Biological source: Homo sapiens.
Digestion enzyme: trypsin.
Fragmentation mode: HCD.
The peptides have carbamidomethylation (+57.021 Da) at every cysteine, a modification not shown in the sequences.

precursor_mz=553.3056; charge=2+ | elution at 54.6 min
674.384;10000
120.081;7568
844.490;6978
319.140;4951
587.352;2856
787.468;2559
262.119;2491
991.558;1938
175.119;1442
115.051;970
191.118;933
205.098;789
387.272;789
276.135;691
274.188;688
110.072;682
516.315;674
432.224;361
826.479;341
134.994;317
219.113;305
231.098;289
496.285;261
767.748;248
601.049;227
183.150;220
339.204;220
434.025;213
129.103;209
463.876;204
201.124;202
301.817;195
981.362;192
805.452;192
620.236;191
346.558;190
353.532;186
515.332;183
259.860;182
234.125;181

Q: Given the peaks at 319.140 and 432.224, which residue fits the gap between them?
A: The residue matching the gap of 113.084 is leucine or isoleucine (L/I), residue mass 113.084.

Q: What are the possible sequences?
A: {"[Carbamyl]-AFGLSAELVR": "99%"}

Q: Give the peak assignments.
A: 674.384 [y6], 120.081 [immonium F], 844.490 [y8], 319.140 [b3], 587.352 [y5], 787.468 [y7], 262.119 [b2], 991.558 [y9], 175.119 [y1], 115.051 [b1], 205.098 [FG internal], 387.272 [y3], 274.188 [y2], 516.315 [y4], 432.224 [b4], 826.479 [y8-18], 496.285 [y9^2], 201.124 [LS internal], 234.125 [a2]